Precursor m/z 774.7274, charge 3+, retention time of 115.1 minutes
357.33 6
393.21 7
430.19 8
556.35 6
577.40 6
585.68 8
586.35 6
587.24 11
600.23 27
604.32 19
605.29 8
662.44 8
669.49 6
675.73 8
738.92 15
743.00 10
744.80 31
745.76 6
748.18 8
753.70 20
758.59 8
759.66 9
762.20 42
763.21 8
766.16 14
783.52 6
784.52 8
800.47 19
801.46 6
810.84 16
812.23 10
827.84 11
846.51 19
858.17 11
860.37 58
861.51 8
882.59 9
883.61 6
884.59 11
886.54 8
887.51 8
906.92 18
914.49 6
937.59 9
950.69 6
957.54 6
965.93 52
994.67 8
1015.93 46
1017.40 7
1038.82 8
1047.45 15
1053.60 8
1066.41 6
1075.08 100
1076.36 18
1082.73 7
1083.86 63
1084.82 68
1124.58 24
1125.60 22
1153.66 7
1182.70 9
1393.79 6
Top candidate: (tmt)-YYLNVC(cam)RPLNPVPGC(cam)DR (99%)
Chemical formula: C99[13C]4H161N28[15N]O28S2
Monoisotopic mass: 2321.1612 Da
Mass error: -0.3 ppm
Matched intensity: 36%
Bonds covered: 11 of 16
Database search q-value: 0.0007
Protein match: Cation-independent mannose-6-phosphate receptor (Igf2r, Q07113)
Position in protein: 802-818
Precursor neutral mass: 2321.160 Da
Ion assignments:
357.33 6 ?
393.21 7 b1
430.19 8 ?
556.35 6 b2
577.40 6 ?
585.68 8 ?
586.35 6 y5-18
587.24 11 y5-17
600.23 27 b7^2+
604.32 19 y5
605.29 8 y5 isotope
662.44 8 ?
669.49 6 b3
675.73 8 ?
738.92 15 ?
743.00 10 ?
744.80 31 ?
745.76 6 ?
748.18 8 ?
753.70 20 ?
758.59 8 ?
759.66 9 ?
762.20 42 b10^2+
763.21 8 ?
766.16 14 ?
783.52 6 b4
784.52 8 ?
800.47 19 y7
801.46 6 y7 isotope
810.84 16 b11^2+
812.23 10 ?
827.84 11 y14^2+
846.51 19 ?
858.17 11 ?
860.37 58 b12^2+
861.51 8 ?
882.59 9 b5
883.61 6 b5 isotope
884.59 11 ?
886.54 8 ?
887.51 8 ?
906.92 18 ?
914.49 6 y8
937.59 9 ?
950.69 6 ?
957.54 6 ?
965.93 52 y16^2+
994.67 8 ?
1015.93 46 ?
1017.40 7 b15^2+
1038.82 8 ?
1047.45 15 ?
1053.60 8 ?
1066.41 6 ?
1075.08 100 ?
1076.36 18 ?
1082.73 7 ?
1083.86 63 ?
1084.82 68 ?
1124.58 24 y10
1125.60 22 y10 isotope
1153.66 7 ?
1182.70 9 ?
1393.79 6 ?

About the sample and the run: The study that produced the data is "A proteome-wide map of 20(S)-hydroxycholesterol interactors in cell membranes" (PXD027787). organism=Mus musculus. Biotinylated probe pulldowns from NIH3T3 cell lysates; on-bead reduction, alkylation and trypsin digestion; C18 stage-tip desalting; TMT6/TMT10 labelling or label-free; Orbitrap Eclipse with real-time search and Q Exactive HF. The sample: strain: NIH3T3; material: cell lysate; extract: biotinylated 20(S)-hydroxycholesterol probe pulldown; method: TMT6plex labelling, real-time search. The digest was prepared with trypsin. For these spectra the fragmentation method was CID. MS2 resolution: low (0.5 m/z tolerance).